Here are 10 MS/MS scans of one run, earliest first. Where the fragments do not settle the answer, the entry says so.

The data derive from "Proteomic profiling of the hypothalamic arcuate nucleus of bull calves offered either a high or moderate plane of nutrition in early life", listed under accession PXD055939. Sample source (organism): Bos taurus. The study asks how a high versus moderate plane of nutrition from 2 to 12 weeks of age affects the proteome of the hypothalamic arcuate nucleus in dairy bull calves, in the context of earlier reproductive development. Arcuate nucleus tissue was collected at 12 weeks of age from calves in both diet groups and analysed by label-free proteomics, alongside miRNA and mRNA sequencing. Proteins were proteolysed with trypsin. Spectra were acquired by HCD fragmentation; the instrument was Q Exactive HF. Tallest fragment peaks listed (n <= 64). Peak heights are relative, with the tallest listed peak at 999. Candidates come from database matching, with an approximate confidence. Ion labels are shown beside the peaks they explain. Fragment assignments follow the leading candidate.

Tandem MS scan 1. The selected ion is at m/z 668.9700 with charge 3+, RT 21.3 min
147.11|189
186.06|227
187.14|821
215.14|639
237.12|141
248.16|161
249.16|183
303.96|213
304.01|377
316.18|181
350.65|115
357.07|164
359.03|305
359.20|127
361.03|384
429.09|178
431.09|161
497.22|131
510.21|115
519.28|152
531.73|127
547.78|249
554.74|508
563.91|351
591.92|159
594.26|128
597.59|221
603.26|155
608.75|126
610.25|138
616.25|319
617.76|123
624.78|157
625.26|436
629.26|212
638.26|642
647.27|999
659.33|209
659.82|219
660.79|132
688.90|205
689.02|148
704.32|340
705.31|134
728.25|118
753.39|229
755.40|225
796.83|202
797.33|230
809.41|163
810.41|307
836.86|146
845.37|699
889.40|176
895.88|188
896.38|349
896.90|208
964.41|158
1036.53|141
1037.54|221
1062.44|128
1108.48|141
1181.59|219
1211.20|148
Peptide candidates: unidentified
Precursor neutral mass: 2003.888 Da

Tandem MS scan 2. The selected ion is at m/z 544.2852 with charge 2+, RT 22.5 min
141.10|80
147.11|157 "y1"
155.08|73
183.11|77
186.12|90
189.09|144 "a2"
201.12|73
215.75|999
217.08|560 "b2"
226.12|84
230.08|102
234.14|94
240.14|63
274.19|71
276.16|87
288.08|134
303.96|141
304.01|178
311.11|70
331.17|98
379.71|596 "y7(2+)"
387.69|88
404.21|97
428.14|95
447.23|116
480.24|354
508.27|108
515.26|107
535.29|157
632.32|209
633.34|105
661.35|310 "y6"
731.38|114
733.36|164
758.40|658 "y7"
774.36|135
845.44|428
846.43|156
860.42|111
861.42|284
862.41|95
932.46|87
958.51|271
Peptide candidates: {"SELPPSTQTK": "70%"}
Precursor neutral mass: 1086.556 Da

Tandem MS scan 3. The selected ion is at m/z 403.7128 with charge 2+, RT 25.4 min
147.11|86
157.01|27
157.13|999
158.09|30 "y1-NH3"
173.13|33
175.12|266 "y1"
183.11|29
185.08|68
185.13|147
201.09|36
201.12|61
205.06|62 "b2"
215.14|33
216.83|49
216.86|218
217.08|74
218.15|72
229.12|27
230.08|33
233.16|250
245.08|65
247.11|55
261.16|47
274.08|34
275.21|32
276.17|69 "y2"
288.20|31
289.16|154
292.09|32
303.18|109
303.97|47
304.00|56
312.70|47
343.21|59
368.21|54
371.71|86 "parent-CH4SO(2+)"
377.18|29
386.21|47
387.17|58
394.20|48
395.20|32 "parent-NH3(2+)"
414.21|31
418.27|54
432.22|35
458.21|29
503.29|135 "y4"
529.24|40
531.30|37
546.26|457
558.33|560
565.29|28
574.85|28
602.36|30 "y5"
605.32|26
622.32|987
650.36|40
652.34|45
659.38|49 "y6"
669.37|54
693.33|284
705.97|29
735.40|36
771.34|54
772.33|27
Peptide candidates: {"M[Oxidation]GVNLTR": "85%"}
Molecular formula: C32H59N11O11S | Calculated mass: 805.4116 Da | Share of listed intensity explained: 11% | Backbone bonds with an ion: 5 of 6 | Precursor neutral mass: 805.411 Da

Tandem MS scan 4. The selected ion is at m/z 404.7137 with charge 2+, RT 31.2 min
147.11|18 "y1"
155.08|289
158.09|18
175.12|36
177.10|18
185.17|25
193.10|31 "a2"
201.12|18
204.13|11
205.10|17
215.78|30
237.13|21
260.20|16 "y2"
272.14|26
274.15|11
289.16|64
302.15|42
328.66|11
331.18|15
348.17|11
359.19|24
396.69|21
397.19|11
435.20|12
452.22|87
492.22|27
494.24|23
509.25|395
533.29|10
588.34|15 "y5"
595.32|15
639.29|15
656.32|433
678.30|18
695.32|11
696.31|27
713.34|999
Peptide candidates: {"GYNDVIK": "50%"}
Precursor neutral mass: 807.413 Da

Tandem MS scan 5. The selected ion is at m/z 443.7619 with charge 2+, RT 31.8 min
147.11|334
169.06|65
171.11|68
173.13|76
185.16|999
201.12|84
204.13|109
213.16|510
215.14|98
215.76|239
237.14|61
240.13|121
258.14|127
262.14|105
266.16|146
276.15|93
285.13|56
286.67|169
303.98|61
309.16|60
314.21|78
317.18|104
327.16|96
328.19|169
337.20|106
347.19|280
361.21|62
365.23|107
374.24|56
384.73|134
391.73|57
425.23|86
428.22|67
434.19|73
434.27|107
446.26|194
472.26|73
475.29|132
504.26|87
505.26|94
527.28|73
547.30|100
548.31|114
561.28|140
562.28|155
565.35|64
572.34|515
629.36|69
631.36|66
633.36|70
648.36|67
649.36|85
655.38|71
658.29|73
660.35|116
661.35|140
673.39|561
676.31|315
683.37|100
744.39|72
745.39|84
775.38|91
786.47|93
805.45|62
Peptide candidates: no peptide assigned
Precursor neutral mass: 885.509 Da

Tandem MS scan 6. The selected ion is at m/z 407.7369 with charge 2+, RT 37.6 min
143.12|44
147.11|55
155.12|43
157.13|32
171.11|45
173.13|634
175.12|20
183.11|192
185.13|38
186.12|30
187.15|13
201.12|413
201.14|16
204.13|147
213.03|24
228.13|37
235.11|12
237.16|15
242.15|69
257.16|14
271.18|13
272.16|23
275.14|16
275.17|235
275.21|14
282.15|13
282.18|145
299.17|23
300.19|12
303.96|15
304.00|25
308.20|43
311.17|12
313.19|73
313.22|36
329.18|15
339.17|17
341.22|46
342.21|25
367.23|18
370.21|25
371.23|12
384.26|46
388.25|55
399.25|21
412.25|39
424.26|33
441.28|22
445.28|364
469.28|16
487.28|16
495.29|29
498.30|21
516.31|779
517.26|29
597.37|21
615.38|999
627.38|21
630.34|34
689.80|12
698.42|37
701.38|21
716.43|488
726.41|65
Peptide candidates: none found
Precursor neutral mass: 813.459 Da
Part of the spectrum fits: VTVAGLAGK (2+), giving y1 147.11, b2 201.12, y2 204.13, y3 275.17, b3 300.19, b4 371.23, y4 388.25, y5 445.28, y6 516.31, y7 615.38, y8 716.43

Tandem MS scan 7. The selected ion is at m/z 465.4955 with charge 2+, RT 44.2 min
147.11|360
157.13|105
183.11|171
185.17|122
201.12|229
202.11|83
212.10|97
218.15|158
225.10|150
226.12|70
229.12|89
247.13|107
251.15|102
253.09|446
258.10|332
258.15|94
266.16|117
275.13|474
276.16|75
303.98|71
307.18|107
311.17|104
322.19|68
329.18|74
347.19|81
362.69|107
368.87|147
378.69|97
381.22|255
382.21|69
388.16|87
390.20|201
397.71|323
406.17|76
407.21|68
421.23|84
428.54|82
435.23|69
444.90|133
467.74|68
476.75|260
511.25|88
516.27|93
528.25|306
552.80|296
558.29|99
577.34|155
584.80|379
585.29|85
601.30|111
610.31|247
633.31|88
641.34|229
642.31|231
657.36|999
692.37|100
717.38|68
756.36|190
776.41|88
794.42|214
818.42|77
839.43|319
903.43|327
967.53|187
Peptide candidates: none found
Precursor neutral mass: 928.976 Da

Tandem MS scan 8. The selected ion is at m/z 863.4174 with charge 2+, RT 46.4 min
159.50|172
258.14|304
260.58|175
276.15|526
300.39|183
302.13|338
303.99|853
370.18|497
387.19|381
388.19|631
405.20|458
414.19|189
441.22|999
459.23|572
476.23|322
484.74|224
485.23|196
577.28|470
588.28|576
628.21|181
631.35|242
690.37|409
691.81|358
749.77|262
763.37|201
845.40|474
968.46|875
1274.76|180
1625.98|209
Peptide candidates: unidentified
Precursor neutral mass: 1724.820 Da

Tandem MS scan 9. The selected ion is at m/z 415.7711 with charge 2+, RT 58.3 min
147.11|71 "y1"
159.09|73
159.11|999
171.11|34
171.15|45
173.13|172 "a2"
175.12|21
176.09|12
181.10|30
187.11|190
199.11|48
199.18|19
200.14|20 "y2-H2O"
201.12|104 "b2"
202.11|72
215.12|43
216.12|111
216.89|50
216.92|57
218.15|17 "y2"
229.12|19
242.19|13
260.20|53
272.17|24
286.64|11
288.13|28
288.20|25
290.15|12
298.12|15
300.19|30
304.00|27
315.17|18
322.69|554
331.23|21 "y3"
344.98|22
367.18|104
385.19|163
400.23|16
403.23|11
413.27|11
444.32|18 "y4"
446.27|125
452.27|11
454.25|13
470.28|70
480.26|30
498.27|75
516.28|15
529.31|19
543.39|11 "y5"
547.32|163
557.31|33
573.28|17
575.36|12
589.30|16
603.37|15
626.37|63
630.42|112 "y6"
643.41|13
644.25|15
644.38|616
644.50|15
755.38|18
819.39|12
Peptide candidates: {"SLSVILAK": "85%"}
Molecular formula: C38H71N9O11 | Calculated mass: 829.5273 Da | Share of listed intensity explained: 11% | Backbone bonds with an ion: 6 of 7 | Precursor neutral mass: 829.528 Da

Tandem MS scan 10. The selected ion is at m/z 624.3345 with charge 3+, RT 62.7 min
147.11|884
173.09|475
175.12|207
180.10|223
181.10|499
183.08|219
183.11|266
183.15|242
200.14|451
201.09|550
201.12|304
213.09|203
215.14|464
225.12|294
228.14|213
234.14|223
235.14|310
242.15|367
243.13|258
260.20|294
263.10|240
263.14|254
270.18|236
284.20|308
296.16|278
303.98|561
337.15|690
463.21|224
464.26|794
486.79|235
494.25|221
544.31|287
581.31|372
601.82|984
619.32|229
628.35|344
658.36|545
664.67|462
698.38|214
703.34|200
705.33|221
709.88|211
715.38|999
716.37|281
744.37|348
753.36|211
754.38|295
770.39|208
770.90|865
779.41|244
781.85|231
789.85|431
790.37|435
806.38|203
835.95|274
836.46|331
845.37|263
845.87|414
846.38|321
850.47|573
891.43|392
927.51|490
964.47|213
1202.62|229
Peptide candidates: no confident match
Precursor neutral mass: 1869.982 Da